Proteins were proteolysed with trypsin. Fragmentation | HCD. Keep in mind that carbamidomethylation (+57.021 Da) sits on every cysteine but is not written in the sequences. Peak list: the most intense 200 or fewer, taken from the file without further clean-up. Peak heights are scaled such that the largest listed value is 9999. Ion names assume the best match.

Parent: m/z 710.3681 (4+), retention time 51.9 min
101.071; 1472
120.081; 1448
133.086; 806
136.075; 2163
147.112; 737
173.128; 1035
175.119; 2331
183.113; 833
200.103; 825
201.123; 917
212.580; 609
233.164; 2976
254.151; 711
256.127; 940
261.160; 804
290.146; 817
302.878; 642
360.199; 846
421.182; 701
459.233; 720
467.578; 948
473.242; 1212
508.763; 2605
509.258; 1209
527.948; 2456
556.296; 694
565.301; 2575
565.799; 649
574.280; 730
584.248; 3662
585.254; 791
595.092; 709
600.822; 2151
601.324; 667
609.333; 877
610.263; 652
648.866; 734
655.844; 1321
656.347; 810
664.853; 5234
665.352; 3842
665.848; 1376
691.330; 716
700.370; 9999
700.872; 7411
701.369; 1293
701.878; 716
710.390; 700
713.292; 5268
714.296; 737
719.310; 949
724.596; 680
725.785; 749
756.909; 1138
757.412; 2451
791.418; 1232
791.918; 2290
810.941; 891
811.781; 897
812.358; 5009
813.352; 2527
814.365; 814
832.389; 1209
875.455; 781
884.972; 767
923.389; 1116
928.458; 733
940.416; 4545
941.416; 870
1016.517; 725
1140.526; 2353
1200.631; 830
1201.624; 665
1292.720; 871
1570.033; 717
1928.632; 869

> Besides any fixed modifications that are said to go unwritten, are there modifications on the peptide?
Nope.

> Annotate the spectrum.
175.12,y1
290.15,y2
421.18,y3
584.25,y4
713.29,y5
812.36,y6
940.42,y7
1140.53,y9
656.35,y23++++
719.31,b6
832.39,b7
473.24,b8++
1016.52,b9
508.76,b9++
565.30,b10++
1200.63,b11
600.82,b11++
664.85,b12++
700.37,b13++
756.91,b14++
923.39,y7-NH3
556.30,b10-H2O++
655.84,b12-H2O++
791.42,b15-H2O++
791.92,b15-NH3++
884.97,b17-NH3++
173.13,int LS-CO
183.11,int LS-H2O
200.10,int AQ
201.12,int LS
101.07,imm Q
136.08,imm Y
565.80,b10++ isotope
585.25,y4 isotope
601.32,b11++ isotope
665.35,b12++ isotope
665.85,b12++ 2nd isotope
700.87,b13++ isotope
701.37,b13++ 2nd isotope
714.30,y5 isotope
941.42,y7 isotope
1201.62,b11 isotope

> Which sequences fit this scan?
{"ESDHIHIIALAQALSVSIQVEYMDR": "near certain, 99%"}